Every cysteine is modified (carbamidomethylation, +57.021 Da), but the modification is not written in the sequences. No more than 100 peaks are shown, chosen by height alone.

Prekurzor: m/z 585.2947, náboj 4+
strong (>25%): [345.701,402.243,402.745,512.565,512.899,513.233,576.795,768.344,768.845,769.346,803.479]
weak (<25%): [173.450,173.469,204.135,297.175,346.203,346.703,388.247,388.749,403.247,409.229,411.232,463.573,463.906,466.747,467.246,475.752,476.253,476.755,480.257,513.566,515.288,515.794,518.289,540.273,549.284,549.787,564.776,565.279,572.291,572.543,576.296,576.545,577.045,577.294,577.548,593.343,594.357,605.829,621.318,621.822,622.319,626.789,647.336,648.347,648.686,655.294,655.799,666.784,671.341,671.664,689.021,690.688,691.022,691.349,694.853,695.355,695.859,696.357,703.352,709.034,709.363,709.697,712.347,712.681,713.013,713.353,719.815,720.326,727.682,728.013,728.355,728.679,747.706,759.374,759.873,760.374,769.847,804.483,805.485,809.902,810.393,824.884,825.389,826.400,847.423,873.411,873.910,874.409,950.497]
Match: PRPELPLPEGWEEARDFDGK, probability 90%
Modified residues: none | Elemental formula: C105H156N28O33 | Mass error: +4.6 ppm | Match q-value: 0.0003 | Protein: Protein KIBRA (Wwc1, Q5SXA9) | Precursor neutral mass: 2337.150 Da | Residues whose order the peaks leave open: R2-E4, W11-D18, G19-K20
Matched peaks: 204.135 -> y2 | 297.175 -> b5^2 | 345.701 -> b6^2 | 346.203 -> b6^2 iso1 | 346.703 -> b6^2 iso2 | 402.243 -> b7^2 | 402.745 -> b7^2 iso1 | 403.247 -> b7^2 iso2 | 480.257 -> b4 | 512.565 -> y13^3 | 512.899 -> y13^3 iso1 | 513.233 -> y13^3 iso2 | 513.566 -> y13^3 iso3 | 515.288 -> b9^2 | 515.794 -> b9^2 iso1 | 593.343 -> b5 | 626.789 -> y10^2 | 655.294 -> y11^2 | 655.799 -> y11^2 iso1 | 712.347 -> b18^3 | 712.681 -> b18^3 iso1 | 713.013 -> b18^3 iso2 | 713.353 -> b18^3 iso3 | 719.815 -> y12^2 | 747.706 -> y19^3 | 768.344 -> y13^2 | 768.845 -> y13^2 iso1 | 769.346 -> y13^2 iso2 | 769.847 -> y13^2 iso3 | 803.479 -> b7 | 804.483 -> b7 iso1 | 805.485 -> b7 iso2 | 824.884 -> y14^2 | 825.389 -> y14^2 iso1 | 873.411 -> y15^2 | 873.910 -> y15^2 iso1 | 874.409 -> y15^2 iso2

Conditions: This sample is of Mus musculus origin. Experimental condition: run type: fraction series; strain: C57BL/6; material: cerebellum; extract: synaptosome fraction; treatment: DSSO cross-linking; fraction: SCX fraction 19. Digestion was done with trypsin. The spectra come from LTQ Orbitrap Elite, and fragmentation was by CID.